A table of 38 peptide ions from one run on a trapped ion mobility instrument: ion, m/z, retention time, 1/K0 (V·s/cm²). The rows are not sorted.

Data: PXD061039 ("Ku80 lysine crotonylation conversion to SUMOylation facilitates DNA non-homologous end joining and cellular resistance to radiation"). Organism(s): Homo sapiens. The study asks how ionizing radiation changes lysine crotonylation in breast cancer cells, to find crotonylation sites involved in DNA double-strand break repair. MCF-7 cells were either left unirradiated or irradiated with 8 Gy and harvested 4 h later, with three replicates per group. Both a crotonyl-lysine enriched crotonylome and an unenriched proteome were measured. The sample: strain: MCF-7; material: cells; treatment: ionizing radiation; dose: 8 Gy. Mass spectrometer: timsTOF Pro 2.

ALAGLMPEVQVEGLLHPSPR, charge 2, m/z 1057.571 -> 1/K0 1.336, RT 69.4 min
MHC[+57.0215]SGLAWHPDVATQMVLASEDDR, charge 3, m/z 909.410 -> 1/K0 0.998, RT 50.4 min
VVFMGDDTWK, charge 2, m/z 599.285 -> 1/K0 0.929, RT 40.5 min
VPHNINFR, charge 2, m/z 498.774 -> 1/K0 0.840, RT 9.0 min
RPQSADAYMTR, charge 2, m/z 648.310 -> 1/K0 0.958, RT 6.1 min
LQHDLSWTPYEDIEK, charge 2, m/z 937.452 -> 1/K0 1.133, RT 42.1 min
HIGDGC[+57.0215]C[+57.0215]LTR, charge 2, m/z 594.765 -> 1/K0 0.915, RT 6.7 min
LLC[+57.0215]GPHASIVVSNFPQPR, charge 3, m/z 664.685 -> 1/K0 0.874, RT 42.8 min
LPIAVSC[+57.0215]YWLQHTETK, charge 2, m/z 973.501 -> 1/K0 1.245, RT 51.8 min
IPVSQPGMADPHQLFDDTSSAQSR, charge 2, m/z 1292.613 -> 1/K0 1.304, RT 44.0 min
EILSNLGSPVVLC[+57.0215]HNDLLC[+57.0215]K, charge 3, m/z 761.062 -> 1/K0 0.938, RT 60.2 min
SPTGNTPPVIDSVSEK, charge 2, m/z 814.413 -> 1/K0 1.053, RT 24.6 min
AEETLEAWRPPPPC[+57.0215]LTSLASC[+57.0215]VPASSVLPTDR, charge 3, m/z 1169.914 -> 1/K0 1.111, RT 75.4 min
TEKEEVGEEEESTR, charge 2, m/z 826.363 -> 1/K0 1.036, RT 5.0 min
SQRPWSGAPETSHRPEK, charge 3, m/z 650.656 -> 1/K0 0.937, RT 5.6 min
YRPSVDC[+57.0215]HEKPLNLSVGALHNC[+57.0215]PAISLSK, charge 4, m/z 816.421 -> 1/K0 1.076, RT 38.6 min
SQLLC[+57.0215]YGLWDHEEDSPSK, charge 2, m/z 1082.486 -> 1/K0 1.245, RT 45.0 min
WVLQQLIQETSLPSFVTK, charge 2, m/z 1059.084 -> 1/K0 1.243, RT 84.8 min
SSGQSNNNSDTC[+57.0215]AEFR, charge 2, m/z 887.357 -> 1/K0 1.043, RT 7.0 min
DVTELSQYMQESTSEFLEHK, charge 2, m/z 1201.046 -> 1/K0 1.343, RT 75.7 min
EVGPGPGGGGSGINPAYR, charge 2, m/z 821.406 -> 1/K0 1.042, RT 19.5 min
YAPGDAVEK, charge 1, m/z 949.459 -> 1/K0 1.100, RT 6.9 min
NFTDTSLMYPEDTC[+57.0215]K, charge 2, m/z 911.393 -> 1/K0 1.113, RT 41.2 min
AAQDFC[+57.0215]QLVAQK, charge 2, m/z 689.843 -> 1/K0 0.990, RT 29.3 min
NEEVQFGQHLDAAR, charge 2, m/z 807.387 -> 1/K0 1.078, RT 18.8 min
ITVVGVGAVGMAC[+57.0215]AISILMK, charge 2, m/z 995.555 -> 1/K0 1.210, RT 88.5 min
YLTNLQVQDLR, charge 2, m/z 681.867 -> 1/K0 1.003, RT 40.0 min
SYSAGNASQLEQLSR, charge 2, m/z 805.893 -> 1/K0 1.055, RT 25.3 min
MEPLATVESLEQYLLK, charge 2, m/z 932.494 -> 1/K0 1.145, RT 87.0 min
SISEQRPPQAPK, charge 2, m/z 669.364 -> 1/K0 0.962, RT 6.2 min
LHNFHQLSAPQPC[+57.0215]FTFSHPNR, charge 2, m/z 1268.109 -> 1/K0 1.338, RT 30.5 min
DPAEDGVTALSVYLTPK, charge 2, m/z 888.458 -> 1/K0 1.239, RT 70.8 min
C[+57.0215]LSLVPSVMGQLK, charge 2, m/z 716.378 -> 1/K0 1.031, RT 61.5 min
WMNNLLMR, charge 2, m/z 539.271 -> 1/K0 0.920, RT 44.8 min
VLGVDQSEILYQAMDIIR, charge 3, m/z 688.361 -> 1/K0 0.953, RT 83.4 min
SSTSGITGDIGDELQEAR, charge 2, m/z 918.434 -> 1/K0 1.100, RT 42.2 min
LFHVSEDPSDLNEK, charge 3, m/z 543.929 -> 1/K0 0.796, RT 26.2 min
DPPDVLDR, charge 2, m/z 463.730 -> 1/K0 0.803, RT 19.0 min